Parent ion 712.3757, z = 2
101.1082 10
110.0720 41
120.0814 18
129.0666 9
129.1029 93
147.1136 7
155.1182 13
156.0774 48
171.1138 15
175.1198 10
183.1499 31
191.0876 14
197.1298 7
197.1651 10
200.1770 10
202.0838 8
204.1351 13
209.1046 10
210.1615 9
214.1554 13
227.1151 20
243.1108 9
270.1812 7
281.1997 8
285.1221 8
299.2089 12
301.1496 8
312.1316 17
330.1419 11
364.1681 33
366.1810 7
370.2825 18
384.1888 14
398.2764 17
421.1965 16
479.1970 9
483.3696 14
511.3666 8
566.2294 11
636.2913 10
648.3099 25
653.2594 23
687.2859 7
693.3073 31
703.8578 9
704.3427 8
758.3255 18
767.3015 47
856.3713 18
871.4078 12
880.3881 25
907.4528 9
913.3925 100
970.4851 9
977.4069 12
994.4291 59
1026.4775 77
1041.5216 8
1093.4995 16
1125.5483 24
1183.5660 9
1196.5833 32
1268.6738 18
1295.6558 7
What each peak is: 101.1082 a1; 110.0720 Imm-H; 156.0774 y1; 171.1138 VA internal; 200.1770 a2; 209.1046 y2-H2O; 210.1615 b2-H2O; 227.1151 y2; 270.1812 VAV internal; 281.1997 b3-H2O; 299.2089 b3; 330.1419 GSQG internal; 370.2825 a4; 398.2764 b4; 421.1965 y4; 483.3696 a5; 511.3666 b5; 636.2913 y6; 693.3073 y7; 703.8578 precursor-NH3 2+; 856.3713 y8; 913.3925 y9; 1026.4775 y10; 1125.5483 y11; 1196.5833 y12; 1268.6738 b13; 1295.6558 y13
Best candidate: KVAVLGYGSQGHAH
Posterior probability: 99%
Other candidates: none in contention
Elemental formula: C63H98N20O18 | Matched intensity: 48% | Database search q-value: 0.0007 | From protein: Ketol-acid reductoisomerase (NADP(+)) (ilvC, A0ABY3YYL1) | Protein's organism: Streptomyces rimosus | Peptide ends: one end was not made by the enzyme

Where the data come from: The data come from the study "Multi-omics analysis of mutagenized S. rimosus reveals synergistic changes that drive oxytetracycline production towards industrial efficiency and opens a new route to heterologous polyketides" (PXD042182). Organism of origin: Streptomyces rimosus subsp. rimosus. The sample: material: cells. The digest was prepared with trypsin. Instrument: Q Exactive HF. Multiply charged fragments may be listed at their singly charged m/z, since the data were charge-deconvoluted.